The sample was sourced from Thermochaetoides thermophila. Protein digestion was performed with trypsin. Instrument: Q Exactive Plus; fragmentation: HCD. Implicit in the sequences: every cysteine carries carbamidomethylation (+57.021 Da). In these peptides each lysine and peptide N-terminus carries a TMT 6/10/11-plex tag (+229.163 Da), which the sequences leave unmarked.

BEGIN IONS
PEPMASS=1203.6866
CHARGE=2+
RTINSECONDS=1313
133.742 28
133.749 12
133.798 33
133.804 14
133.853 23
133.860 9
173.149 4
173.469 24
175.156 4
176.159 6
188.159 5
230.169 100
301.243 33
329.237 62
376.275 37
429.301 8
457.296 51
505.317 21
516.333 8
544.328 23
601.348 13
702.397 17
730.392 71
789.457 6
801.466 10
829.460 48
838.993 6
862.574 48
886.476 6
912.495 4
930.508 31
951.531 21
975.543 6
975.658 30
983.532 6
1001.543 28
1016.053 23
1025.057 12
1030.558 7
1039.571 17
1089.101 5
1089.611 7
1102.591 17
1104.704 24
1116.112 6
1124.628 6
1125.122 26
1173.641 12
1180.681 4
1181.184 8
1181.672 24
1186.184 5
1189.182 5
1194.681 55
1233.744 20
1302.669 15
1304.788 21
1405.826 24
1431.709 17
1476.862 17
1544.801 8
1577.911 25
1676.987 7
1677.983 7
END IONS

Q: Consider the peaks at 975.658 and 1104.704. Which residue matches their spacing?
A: That is a gap of 129.046, so it matches glutamate (E) (residue mass 129.043).

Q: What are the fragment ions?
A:
230.169 whole tag
730.392 b5
329.237 b1
1194.681 parent-H2O++
457.296 b2
829.460 b6
862.574 y3
376.275 y1
301.243 a1
930.508 b7
975.658 y4
1001.543 b8
1577.911 y10
1104.704 y5
1405.826 y8
1016.053 b15++
544.328 b3
951.531 b14++
1304.788 y7
505.317 y2
1233.744 y6
1102.591 b9
1476.862 y9
1431.709 b12
1039.571 y15++
702.397 a5
1302.669 b11
601.348 b4
801.466 a6
1544.801 b13
429.301 a2
516.333 a3
1677.983 y11 isotope
1030.558 y15-H2O++
1676.987 y11
983.532 b8-H2O
975.543 y14++
838.993 y11++
789.457 y10++
912.495 b7-H2O

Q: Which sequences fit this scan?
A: VQSGEVTATAEEIKEK - 99%

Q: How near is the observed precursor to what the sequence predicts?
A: m/z calculated: 1203.6884. Resulting error: -1.5 ppm.

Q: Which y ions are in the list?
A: y1, y2, y3, y4, y5, y6, y7, y8, y9, y10, y11, y14 and y15.

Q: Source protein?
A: Iron-sulfur cluster biogenesis chaperone, mitochondrial (CTHT_0033740, G0S5V3, Chaetomium thermophilum), residues 613 to 628.

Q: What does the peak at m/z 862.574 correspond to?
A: m/z: 862.574 | Ion: y3 | Description: the last 3 residues (KEK), charge 1+